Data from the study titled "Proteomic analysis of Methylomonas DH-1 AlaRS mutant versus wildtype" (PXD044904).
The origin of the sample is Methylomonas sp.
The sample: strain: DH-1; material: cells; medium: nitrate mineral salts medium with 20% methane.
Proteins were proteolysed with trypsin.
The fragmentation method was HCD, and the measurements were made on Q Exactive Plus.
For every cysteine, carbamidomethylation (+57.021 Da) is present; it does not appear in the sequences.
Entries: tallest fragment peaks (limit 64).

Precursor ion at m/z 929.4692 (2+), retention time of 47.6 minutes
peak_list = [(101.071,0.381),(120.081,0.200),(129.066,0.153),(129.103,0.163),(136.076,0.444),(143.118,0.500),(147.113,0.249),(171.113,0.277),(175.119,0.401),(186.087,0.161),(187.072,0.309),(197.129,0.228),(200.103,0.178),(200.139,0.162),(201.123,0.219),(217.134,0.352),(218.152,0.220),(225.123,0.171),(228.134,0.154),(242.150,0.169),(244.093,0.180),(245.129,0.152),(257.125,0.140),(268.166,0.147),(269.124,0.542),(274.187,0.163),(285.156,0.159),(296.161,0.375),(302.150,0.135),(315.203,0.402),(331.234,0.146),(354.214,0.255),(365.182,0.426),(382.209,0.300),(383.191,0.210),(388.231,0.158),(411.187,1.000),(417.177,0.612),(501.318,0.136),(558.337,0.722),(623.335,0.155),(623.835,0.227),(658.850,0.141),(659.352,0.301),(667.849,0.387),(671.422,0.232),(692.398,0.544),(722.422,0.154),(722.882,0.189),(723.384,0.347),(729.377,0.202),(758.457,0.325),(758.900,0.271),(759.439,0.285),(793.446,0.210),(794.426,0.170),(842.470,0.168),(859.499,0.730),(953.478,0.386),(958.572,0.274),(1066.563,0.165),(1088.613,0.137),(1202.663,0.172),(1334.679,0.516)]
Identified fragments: {"y1": 147.113, "y2": 218.152, "y3": 331.234, "y6": 692.398, "y7": 793.446, "y8": 953.478, "y9": 1066.563, "y12": 1334.679, "y12 2+": 667.849, "b2": 225.123, "b3": 296.161, "b4": 411.187, "y1-H2O": 129.103, "y2-H2O": 200.139, "y2-NH3": 201.123, "a2": 197.129, "a3": 268.166, "a4": 383.191, "PGN internal": 269.124, "GNI internal": 285.156, "LPGN internal": 382.209, "immonium Q": 101.071, "immonium Y": 136.076}
What it could be:
#1 (pyro)-QLADLPGNICTPTYLAK (90%)
Monoisotopic mass: 1856.9342 Da
Precursor mass error: -5.6 ppm
Bonds covered: 11 of 16
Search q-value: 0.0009
Source protein: Probable cytosol aminopeptidase (pepA, A0A177N2R3)
Order not shown by the fragments: Q1-L2, P6-N8, P12-Y14